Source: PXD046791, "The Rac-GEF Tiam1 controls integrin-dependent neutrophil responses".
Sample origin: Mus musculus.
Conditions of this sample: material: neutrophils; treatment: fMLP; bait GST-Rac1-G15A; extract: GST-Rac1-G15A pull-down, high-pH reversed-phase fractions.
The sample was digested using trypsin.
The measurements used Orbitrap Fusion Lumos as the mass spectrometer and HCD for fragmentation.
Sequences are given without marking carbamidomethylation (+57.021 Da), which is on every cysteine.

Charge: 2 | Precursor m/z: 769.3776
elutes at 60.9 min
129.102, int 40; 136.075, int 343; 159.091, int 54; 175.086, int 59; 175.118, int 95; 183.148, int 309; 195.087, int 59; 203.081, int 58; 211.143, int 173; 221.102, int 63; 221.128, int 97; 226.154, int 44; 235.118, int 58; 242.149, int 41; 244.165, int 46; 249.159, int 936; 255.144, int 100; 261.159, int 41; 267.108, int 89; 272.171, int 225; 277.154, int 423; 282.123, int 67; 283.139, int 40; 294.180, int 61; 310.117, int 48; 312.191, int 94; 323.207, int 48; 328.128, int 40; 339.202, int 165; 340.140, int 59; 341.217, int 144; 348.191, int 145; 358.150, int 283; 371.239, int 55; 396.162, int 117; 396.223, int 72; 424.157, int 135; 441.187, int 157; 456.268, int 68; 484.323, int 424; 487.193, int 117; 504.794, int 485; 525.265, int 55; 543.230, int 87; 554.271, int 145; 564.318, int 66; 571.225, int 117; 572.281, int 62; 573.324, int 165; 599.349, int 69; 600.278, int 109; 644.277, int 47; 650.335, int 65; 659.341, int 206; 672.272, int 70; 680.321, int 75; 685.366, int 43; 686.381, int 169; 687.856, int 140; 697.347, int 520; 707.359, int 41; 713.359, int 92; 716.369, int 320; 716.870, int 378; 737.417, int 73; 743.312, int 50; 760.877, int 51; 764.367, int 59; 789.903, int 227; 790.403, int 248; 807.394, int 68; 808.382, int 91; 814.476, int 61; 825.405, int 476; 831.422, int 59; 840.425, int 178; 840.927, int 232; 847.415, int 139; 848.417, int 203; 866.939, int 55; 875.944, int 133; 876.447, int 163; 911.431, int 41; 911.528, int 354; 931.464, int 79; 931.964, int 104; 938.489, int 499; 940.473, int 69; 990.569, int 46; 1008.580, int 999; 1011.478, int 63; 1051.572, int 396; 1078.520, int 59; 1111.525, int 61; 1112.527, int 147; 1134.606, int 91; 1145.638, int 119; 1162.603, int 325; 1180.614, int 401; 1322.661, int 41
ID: YGHT[Formyl]LIQPFMFR (highly likely)
Modifications: formylation on T4 | Mass error: -9.2 ppm | Intensity explained: 26% | Cleavages seen: 8 of 11 | Species: Mus musculus | Measured neutral mass: 1536.741 Da | Order not shown by the fragments: P8-F11
Peak identities: Y immonium (136.08), y1 (175.12), b2-H2O (203.08), int IQP (339.20), b3-H2O (340.14), b3 (358.15), b4 (487.19), a5 (572.28), b5 (600.28), y10-H2O²⁺ (650.34), y10²⁺ (659.34), y5-NH3 (680.32), a6 (685.37), y11²⁺ (687.86), y5 (697.35), b6 (713.36), y6-NH3 (808.38), y6 (825.41), y8 (1051.57), y9-H2O (1162.60), y9 (1180.61)